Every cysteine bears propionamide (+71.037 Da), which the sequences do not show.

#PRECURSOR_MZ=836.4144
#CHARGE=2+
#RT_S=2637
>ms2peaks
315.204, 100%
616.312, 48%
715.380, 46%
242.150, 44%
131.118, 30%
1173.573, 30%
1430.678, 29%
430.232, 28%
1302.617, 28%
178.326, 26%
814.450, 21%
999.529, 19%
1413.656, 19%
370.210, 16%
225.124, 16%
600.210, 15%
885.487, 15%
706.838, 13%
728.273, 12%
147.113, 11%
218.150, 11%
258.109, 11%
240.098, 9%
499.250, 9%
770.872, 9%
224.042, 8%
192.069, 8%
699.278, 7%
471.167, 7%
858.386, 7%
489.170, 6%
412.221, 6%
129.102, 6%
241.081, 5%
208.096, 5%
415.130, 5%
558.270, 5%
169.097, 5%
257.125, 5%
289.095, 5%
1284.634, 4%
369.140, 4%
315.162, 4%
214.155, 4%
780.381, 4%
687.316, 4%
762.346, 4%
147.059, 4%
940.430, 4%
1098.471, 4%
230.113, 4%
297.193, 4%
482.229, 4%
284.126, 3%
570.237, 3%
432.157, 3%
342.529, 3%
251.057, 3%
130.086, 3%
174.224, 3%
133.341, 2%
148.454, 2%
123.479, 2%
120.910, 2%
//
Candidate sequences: {"LQQECNAVVWDPAK": 0.99}
Chemical formula: C73H114N20O23S | Calculated monoisotopic mass: 1670.8086 Da | Error: +3.4 ppm | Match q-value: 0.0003 | Measured neutral mass: 1670.814 Da
Assigned peaks:
  147.11 y1+
  218.15 y2+
  315.20 y3+
  430.23 y4+
  616.31 y5+
  715.38 y6+
  814.45 y7+
  885.49 y8+
  999.53 y9+
  1173.57 y10+
  1302.62 y11+
  1430.68 y12+
  242.15 b2+
  370.21 b3+
  499.25 b4+
  858.39 b7+
  129.10 y1-H2O+
  130.09 y1-NH3+
  297.19 y3-H2O+
  412.22 y4-H2O+
  1413.66 y12-NH3+
  706.84 y12-H2O++
  770.87 y13-H2O++
  225.12 b2-NH3+
  482.23 b4-NH3+
  940.43 b8-NH3+
  214.16 a2+
  169.10 PA internal
  230.11 QE-CO internal
  240.10 QE-H2O internal
  257.13 QQ internal
  258.11 QE internal
  284.13 DPA internal
  289.10 CN internal
  432.16 QEC internal

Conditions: Sample conditions: organism: Arabidopsis thaliana; material: recombinant DMC1 protein purified from Escherichia coli; treatment: in vitro ubiquitination assay. Proteins were cut into peptides with trypsin. The mass spectrometer used for acquisition was Orbitrap Fusion Lumos.